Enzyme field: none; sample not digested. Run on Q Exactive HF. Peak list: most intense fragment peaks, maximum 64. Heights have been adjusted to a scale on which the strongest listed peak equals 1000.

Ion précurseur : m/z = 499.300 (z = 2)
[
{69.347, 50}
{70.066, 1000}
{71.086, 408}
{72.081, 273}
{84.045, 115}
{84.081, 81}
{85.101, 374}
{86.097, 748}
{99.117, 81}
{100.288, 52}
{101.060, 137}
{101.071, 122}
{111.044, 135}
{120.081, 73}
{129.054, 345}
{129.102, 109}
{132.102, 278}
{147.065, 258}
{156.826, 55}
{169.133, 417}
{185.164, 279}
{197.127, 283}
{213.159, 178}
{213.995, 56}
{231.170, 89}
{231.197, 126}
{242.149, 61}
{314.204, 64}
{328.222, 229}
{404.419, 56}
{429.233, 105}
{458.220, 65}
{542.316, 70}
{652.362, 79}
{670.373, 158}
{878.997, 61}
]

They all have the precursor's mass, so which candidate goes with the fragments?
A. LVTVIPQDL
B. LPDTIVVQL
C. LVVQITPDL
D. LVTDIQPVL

D (LVTDIQPVL).

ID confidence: 99%
Peak assignments:
immonium P 70.066
immonium L/I 86.097
int. PV-CO 169.133
int. PV 197.127
a2 185.164
y1 132.102
immonium V 72.081
y3 328.222
b2 213.159
b6 670.373
immonium Q 101.071
immonium Q-NH3 84.045
b4 429.233
y2 231.170
b6-H2O 652.362
b5 542.316
int. TDIQ 458.220
b3 314.204
int. IQ 242.149